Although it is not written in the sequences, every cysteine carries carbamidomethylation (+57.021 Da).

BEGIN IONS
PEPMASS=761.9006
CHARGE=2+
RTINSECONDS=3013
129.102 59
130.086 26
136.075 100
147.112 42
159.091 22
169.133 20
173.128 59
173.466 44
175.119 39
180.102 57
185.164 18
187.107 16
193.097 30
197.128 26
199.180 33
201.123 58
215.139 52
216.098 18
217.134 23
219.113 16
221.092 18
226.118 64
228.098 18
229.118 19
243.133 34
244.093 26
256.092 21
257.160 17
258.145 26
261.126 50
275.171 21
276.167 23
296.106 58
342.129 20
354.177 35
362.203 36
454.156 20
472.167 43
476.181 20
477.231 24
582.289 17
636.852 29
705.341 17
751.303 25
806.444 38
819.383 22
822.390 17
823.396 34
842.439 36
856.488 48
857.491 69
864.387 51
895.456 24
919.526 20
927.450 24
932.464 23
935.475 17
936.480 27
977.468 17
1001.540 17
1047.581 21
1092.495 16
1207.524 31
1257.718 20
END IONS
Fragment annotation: 147.112 = y1 +K, 275.171 = y2 +Q, 806.444 = y7, 919.526 = y8 +I, 1047.581 = y9 +Q, 636.852 = y11++ +PQ, 129.102 = y1-H2O, 130.086 = y1-NH3, 257.160 = y2-H2O, 258.145 = y2-NH3, 136.075 = immonium Y
Top hit: YSPQQISAM[Oxidation]ILQK
Estimated probability: 50%
Alternative assignments: YSPQQLSAM[Oxidation]ILQK (50%)
These differ only by I and L, which have the same mass.

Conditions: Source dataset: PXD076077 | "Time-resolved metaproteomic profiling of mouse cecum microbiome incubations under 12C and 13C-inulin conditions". The proteins were cleaved with trypsin. Instrument: Orbitrap Fusion (fragmentation by HCD).